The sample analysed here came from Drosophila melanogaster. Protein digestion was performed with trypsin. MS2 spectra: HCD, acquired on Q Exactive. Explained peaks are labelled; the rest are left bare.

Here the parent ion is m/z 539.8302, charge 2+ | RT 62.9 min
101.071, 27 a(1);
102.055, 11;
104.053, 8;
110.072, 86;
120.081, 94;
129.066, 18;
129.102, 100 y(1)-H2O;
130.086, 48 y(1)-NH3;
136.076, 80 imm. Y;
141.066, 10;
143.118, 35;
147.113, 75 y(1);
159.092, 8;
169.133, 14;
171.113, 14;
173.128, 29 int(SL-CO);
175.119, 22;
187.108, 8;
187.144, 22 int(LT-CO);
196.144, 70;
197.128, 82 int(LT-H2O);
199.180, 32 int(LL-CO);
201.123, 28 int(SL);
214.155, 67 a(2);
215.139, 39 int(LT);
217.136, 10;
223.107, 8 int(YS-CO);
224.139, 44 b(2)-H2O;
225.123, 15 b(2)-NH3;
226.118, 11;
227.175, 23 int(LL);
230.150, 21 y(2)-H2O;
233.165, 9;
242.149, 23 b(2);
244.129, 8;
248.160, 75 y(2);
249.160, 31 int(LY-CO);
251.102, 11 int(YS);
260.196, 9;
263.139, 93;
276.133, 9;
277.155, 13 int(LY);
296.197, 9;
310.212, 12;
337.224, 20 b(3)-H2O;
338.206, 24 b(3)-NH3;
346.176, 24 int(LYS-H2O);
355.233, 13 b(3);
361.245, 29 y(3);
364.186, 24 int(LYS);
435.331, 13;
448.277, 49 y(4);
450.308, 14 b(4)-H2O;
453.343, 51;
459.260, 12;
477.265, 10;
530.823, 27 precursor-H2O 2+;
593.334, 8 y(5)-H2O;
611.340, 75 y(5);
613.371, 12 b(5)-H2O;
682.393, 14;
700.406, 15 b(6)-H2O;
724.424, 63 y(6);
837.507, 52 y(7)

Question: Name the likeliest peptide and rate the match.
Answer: QLLLYSLTK
Probability correct: 99%
Other contenders: none in contention

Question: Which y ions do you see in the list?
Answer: y1, y2, y3, y4, y5, y6 and y7.

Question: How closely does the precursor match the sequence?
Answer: The calculated m/z comes out at 539.8290, for an error of +2.3 ppm.